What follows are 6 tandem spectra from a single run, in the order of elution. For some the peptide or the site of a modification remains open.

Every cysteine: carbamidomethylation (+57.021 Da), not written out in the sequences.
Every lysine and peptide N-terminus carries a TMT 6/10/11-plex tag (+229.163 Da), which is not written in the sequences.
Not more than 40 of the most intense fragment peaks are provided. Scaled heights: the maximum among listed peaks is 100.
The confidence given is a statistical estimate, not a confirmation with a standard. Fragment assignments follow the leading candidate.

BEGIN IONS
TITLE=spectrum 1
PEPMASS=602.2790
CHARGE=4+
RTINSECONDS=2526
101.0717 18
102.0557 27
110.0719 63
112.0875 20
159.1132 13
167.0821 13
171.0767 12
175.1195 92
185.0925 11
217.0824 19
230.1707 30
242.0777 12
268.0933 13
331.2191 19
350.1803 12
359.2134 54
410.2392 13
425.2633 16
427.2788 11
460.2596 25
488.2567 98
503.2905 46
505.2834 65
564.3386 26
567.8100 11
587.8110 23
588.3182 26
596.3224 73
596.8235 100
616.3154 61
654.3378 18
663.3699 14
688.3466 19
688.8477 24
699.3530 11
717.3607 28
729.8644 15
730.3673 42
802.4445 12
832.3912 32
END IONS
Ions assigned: y1 +R (175.1195), y2 +R (331.2191), y6(2+) (410.2392), y8(2+) +SV (503.2905), y9(2+) +E (567.8100), y10(2+) +G (596.3224), b1 +E (359.2134), b2 +E (488.2567), b3 +Q (616.3154), b4 +T (717.3607), b5 +D (832.3912), y3-17 (427.2788), y4-17 (564.3386), y6-17 (802.4445), y10-17(2+) (587.8110), y12-98(2+) (688.3466), b4-18 (699.3530), a2 (460.2596), a3 (588.3182), int. TD (217.0824), imm Q (101.0717), imm E (102.0557), imm H (110.0719), imm R-17 (112.0875), cleaved tag (230.1707), y10(2+) iso1 (596.8235), y12-98(2+) iso1 (688.8477)
Ranking:
1. EEQTDTS[Phospho]DGESVTHHIRR [85%]
2. EEQTDT[Phospho]SDGESVTHHIRR [15%]
The doubt is over which residue is modified.
Calculated monoisotopic mass: 2405.0812 Da
Protein: Guanine nucleotide-binding protein-like 1 (Gnl1, P36916)
Residues the ladder does not order: T6-D8, S11-V12, T13-I16

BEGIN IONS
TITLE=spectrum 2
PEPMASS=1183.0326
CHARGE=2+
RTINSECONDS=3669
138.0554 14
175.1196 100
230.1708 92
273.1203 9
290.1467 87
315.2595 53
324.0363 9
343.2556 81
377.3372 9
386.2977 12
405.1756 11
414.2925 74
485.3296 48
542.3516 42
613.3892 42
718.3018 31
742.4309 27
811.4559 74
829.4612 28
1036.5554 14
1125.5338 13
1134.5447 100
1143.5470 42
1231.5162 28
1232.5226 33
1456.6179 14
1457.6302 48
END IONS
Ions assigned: y1 +R (175.1196), y2 +D (290.1467), y3 +D (405.1756), y6 +PSE (718.3018), y12 (1231.5162), b1 +L (343.2556), b2 +A (414.2925), b3 +A (485.3296), b4 +G (542.3516), b5 +A (613.3892), b6 +E (742.4309), b9 +S[Phospho]PQ (1134.5447), y2-17 (273.1203), b7-98 (811.4559), a1 (315.2595), a2 (386.2977), cleaved tag (230.1708), y12 iso1 (1232.5226)
Ranking:
1. LAAGAES[Phospho]PQPASGNSPSEDDR [99%]
Calculated monoisotopic mass: 2364.0434 Da
Protein: Protein kinase C epsilon type (Prkce, P16054)
Residues the ladder does not order: S7-Q9, P10-S15, P16-E18

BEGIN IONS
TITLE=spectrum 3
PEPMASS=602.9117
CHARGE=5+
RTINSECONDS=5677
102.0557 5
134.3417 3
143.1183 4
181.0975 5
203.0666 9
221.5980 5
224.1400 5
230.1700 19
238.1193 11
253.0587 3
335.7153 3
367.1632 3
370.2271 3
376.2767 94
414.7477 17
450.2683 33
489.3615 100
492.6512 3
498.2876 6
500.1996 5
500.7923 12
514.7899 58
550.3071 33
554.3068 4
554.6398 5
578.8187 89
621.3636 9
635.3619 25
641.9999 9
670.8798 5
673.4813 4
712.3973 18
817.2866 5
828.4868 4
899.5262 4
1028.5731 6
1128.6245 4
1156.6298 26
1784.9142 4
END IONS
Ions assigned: y1 +K (376.2767), y2 +L (489.3615), y4 +AL (673.4813), b5(2+) (335.7153), b7 +SA (828.4868), b7(2+) (414.7477), b8 +A (899.5262), b8(2+) (450.2683), b9 +E (1028.5731), b9(2+) (514.7899), b10(2+) +A (550.3071), b11 +G (1156.6298), b11(2+) (578.8187), b12(2+) +I (635.3619), b13(2+) +A (670.8798), b6-18(2+) (370.2271), b14-98(2+) (712.3973), int. DS (203.0666), int. AT[Phospho] (253.0587), int. PGTED (500.1996), imm E (102.0557), cleaved tag (230.1700)
Ranking:
1. RAAAASAAEAGIAT[Phospho]PGTEDSDDALLK [85%]
Calculated monoisotopic mass: 3009.5062 Da
Protein: 26S proteasome non-ATPase regulatory subunit 4 (Psmd4, O35226)
Residues the ladder does not order: R1-A5, S6-A7, T14-D22, A23-L24

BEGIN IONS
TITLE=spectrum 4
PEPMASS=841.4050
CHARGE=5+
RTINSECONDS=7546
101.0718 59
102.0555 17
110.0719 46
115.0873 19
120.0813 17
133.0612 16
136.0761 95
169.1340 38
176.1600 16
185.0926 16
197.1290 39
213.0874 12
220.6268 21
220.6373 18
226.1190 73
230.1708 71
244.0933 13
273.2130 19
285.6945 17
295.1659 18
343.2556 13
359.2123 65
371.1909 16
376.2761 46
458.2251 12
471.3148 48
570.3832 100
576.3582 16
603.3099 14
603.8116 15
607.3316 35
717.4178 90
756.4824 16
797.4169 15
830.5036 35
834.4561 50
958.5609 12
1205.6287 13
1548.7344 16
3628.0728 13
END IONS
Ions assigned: y2 +YI (295.1659), b1 +L (343.2556), b2 +Q (471.3148), b3 +V (570.3832), b4 +M[Oxidation] (717.4178), b5 +I (830.5036), b6 +Q (958.5609), b26-17(2+) (1548.7344), imm Q (101.0718), imm E (102.0555), imm Y (136.0761), cleaved tag (230.1708)
Ranking:
1. LQVM[Oxidation]IQPS[Phospho]EDIVRPENGPEQPQAGSSAS[Phospho]KEAYI [15%]
2. LQVM[Oxidation]IQPS[Phospho]EDIVRPENGPEQPQAGS[Phospho]SASKEAYI [15%]
3. LQVM[Oxidation]IQPS[Phospho]EDIVRPENGPEQPQAGSS[Phospho]ASKEAYI [15%]
4. LQVM[Oxidation]IQPSEDIVRPENGPEQPQAGS[Phospho]SAS[Phospho]KEAYI [5%]
The doubt is over which residue is modified.

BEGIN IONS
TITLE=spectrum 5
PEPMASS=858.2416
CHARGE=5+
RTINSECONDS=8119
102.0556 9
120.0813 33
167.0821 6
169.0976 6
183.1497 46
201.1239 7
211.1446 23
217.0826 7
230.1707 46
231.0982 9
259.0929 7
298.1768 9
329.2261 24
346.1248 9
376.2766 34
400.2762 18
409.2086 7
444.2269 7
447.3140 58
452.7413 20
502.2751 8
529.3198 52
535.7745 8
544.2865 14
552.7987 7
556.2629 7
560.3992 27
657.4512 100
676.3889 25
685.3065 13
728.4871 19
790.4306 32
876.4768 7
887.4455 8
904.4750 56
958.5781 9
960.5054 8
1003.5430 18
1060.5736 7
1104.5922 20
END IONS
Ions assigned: y1 +K (376.2766), y2 +A (447.3140), y3 +L (560.3992), y4 +P (657.4512), y4(2+) (329.2261), y5 +A (728.4871), y7 +TE (958.5781), b2 +VA (400.2762), b3 +E (529.3198), b4 +F (676.3889), b5 +N (790.4306), b6 +N (904.4750), b7 +V (1003.5430), b8 +T (1104.5922), b6-17 (887.4455), a6 (876.4768), int. AP (169.0976), int. PL-28 (183.1497), int. VT (201.1239), int. PL (211.1446), int. SE (217.0826), int. ET (231.0982), int. EE (259.0929), int. VTP (298.1768), int. SEE (346.1248), int. PLSEE (556.2629), int. PLSEEE (685.3065), imm E (102.0556), imm F (120.0813), cleaved tag (230.1707)
Ranking:
1. VAEFNNVTPLSEEEVTSVKDMS[Phospho]PSAETEAPLAK [45%]
2. VAEFNNVTPLSEEEVTSVKDMSPS[Phospho]AETEAPLAK [15%]
3. VAEFNNVTPLS[Phospho]EEEVTSVKDMSPSAETEAPLAK [10%]
4. VAEFNNVTPLSEEEVTS[Phospho]VKDMSPSAETEAPLAK [10%]
The doubt is over which residue is modified.

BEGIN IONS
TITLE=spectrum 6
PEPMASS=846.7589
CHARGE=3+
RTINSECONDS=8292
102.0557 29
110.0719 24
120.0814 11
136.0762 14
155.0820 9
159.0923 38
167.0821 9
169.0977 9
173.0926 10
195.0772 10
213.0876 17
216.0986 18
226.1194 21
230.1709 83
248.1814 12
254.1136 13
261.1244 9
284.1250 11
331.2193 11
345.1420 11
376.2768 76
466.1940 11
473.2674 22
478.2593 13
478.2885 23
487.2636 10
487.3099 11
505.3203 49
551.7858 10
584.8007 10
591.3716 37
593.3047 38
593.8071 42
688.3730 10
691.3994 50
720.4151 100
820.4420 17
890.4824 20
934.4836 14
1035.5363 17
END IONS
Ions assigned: y1 +K (376.2768), y2 +E (505.3203), y3 +W (691.3994), y4 +E (820.4420), y5 +N (934.4836), y6 +T (1035.5363), b1 +T (331.2193), b2 +F (478.2885), b3 +L (591.3716), b4 +E (720.4151), y2-18 (487.3099), b6-98 (890.4824), int. TA-18 (155.0820), int. TA (173.0926), int. TN (216.0986), int. TNE (345.1420), imm E (102.0557), imm F (120.0814), imm W (159.0923), cleaved tag (230.1709)
Ranking:
1. TFLET[Phospho]STETALTNEWEK [45%]
2. TFLETS[Phospho]TETALTNEWEK [40%]
3. TFLETST[Phospho]ETALTNEWEK [10%]
The doubt is over which residue is modified.
Protein: Band 4.1-like protein 3 (Epb41l3, Q9WV92)

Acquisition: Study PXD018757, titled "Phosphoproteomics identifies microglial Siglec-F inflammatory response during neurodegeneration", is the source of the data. The sample comes from Mus musculus. Proteins were subjected to digestion with trypsin. Acquired with HCD fragmentation.